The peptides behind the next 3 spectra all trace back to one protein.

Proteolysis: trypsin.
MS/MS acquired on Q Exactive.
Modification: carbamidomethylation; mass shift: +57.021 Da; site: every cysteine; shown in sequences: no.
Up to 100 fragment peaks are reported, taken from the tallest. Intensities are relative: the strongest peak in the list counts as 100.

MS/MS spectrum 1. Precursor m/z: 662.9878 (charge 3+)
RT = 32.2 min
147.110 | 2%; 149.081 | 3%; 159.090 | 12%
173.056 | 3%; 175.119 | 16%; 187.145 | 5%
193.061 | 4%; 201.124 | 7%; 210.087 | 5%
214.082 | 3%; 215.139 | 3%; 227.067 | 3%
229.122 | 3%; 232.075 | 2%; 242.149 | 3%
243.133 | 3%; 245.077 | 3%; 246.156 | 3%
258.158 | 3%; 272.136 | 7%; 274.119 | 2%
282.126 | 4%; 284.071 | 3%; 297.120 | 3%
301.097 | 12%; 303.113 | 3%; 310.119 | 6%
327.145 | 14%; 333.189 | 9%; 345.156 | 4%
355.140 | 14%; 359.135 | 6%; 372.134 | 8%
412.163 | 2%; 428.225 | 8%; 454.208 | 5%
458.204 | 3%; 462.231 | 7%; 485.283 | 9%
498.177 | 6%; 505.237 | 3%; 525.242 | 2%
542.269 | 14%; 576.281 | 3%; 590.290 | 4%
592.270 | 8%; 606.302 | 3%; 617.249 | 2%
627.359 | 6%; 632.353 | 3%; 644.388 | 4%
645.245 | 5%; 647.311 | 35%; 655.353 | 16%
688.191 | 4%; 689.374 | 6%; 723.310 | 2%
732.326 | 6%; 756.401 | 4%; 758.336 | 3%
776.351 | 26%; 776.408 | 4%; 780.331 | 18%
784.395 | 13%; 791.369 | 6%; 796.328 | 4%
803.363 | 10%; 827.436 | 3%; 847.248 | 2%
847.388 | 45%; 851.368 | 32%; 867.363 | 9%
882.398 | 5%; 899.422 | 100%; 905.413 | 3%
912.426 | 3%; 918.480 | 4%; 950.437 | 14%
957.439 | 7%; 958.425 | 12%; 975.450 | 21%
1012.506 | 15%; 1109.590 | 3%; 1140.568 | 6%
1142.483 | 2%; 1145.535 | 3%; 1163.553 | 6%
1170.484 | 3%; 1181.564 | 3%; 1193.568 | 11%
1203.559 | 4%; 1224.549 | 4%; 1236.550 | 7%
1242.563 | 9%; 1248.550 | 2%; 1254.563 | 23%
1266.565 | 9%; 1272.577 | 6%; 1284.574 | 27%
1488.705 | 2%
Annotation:
y1+	175.119
y2+	246.156
y3+	333.189
y4+	462.231
y5+	590.290
y6+	647.311
y7+	776.351
y8+	847.388
y9+	975.450
y11+	1203.559
b4+	428.225
b5+	542.269
b6+	655.353
b7+	784.395
b8+	899.422
b9+	1012.506
b10+	1140.568
b11++	606.302
y7-H2O+	758.336
y9-H2O+	957.439
y9-NH3+	958.425
b5-NH3+	525.242
b8-NH3+	882.398
a6+	627.359
a7+	756.401
GD internal	173.056
LE-CO internal	215.139
ED-H2O internal	227.067
IQ internal	242.149
LE internal	243.133
ED internal	245.077
Interpretation: RVGDNLEDIQAEGQESAR
ID confidence: almost certain, 99%

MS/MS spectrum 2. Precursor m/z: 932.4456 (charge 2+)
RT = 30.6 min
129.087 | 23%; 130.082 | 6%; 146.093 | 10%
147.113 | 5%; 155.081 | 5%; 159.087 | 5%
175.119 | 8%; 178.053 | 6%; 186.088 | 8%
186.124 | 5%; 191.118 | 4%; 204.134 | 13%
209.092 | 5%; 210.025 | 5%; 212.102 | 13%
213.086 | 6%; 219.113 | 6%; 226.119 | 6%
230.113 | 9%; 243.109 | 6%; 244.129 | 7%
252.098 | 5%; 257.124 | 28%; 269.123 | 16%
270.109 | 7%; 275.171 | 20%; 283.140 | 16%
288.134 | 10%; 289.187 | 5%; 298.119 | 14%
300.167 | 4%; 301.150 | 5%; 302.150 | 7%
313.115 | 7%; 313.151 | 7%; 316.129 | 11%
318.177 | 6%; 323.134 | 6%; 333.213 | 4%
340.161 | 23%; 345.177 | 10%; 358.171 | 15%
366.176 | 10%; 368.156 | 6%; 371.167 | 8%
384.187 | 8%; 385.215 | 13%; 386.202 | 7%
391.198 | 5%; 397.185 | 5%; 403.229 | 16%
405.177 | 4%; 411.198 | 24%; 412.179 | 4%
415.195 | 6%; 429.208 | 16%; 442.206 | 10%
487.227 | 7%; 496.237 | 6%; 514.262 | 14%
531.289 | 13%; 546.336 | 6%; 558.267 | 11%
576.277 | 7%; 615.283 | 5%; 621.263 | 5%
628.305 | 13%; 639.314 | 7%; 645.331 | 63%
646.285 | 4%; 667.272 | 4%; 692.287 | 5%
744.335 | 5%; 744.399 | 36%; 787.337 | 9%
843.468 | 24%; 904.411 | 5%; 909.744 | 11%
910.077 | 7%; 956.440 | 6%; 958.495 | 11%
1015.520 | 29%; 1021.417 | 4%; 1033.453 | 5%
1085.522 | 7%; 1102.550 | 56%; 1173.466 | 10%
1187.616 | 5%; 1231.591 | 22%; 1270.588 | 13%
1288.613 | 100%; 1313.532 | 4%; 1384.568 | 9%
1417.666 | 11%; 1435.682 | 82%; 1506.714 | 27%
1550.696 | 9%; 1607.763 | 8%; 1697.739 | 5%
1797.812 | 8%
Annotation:
y1+	147.113
y2+	204.134
y3+	275.171
y4+	403.229
y5+	531.289
y6+	645.331
y7+	744.399
y8+	843.468
y9+	958.495
y10+	1015.520
y11+	1102.550
y12+	1231.591
y13+	1288.613
y14+	1435.682
y15+	1506.714
y16+	1607.763
b3+	257.124
b4+	358.171
b5+	429.208
b6+	576.277
b11+	1021.417
y2-H2O+	186.124
y4-NH3+	386.202
y5-NH3+	514.262
y6-NH3+	628.305
y11-NH3+	1085.522
y14-H2O+	1417.666
b4-H2O+	340.161
b5-H2O+	411.198
b5-NH3+	412.179
b6-H2O+	558.267
b7-H2O+	615.283
b8-H2O+	744.335
GQ internal	186.088
AF-CO internal	191.118
QT-H2O internal	212.102
AF internal	219.113
QT internal	230.113
NQ internal	243.109
QTA-H2O internal	283.140
QTA internal	301.150
NQQ internal	371.167
AFGE internal	405.177
NQQA internal	442.206
Interpretation: AGQTAFGESGDVVNQQAGK
ID confidence: almost certain, 99%

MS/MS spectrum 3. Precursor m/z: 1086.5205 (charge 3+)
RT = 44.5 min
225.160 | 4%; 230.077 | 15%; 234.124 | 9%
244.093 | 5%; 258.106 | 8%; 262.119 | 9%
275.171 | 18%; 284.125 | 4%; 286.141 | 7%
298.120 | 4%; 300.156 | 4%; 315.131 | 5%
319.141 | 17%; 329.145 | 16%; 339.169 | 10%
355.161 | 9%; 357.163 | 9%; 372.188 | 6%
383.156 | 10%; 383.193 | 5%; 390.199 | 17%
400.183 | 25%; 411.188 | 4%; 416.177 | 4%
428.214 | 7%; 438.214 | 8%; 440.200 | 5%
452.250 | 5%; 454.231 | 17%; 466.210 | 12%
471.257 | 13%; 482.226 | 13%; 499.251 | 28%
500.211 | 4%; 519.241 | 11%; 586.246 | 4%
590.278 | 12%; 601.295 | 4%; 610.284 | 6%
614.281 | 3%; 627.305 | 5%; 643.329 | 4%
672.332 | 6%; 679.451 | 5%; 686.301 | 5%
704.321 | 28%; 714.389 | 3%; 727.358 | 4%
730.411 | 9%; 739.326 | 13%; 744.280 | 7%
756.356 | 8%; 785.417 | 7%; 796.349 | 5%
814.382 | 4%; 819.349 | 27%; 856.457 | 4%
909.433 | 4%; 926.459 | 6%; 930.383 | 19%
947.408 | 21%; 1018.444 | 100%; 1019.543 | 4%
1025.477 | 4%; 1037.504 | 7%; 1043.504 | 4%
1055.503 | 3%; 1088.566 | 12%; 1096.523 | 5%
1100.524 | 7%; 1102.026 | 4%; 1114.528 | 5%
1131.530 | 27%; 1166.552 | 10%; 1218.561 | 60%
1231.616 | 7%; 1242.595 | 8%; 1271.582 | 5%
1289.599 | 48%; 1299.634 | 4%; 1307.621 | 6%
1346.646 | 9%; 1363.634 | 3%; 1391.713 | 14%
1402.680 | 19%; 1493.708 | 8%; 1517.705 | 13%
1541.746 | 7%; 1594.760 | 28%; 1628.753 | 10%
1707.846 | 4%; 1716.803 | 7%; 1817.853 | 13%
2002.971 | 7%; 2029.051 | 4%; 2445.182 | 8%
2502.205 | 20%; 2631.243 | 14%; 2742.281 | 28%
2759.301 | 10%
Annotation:
y3+	275.171
y4+	390.199
y5+	519.241
y6+	590.278
y7+	704.321
y8+	819.349
y9+	947.408
y10+	1018.444
y11+	1131.530
y12+	1218.561
y13+	1289.599
y14+	1402.680
y15+	1517.705
y17+	1716.803
y18+	1817.853
y18++	909.433
y20+	2002.971
y21++	1037.504
y22++	1102.026
y23++	1166.552
y24+	2445.182
y25+	2502.205
y26+	2631.243
y27+	2759.301
b3+	286.141
b4+	400.183
b5+	499.251
b6+	627.305
b7+	756.356
b9+	926.459
b10+	1055.503
b15+	1541.746
y4-H2O+	372.188
y9-NH3+	930.383
y13-H2O+	1271.582
y16-NH3+	1628.753
y16-H2O++	814.382
y25-H2O++	1242.595
y26-NH3++	1307.621
y27-NH3+	2742.281
b4-NH3+	383.156
b5-NH3+	482.226
b6-NH3+	610.284
b7-NH3+	739.326
b8-NH3+	796.349
b16-H2O+	1594.760
a5+	471.257
DN internal	230.077
QD internal	244.093
EGL internal	300.156
QEG internal	315.131
VDN internal	329.145
TAQD internal	416.177
VDNV internal	428.214
Interpretation: AVDNVQEGLEEAGKTAQDLASIAQDNAEDAGK
ID confidence: almost certain, 99%

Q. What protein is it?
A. NAD(P)-binding domain-containing protein (LOC112292593, A0A7I4F661, Physcomitrium patens).

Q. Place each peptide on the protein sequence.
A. RVGDNLEDIQAEGQESAR (179-196), AGQTAFGESGDVVNQQAGK (230-248), AVDNVQEGLEEAGKTAQDLASIAQDNAEDAGK (249-280).

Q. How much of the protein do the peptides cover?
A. The sequence coverage is 69 of 676 residues, equal to 10%.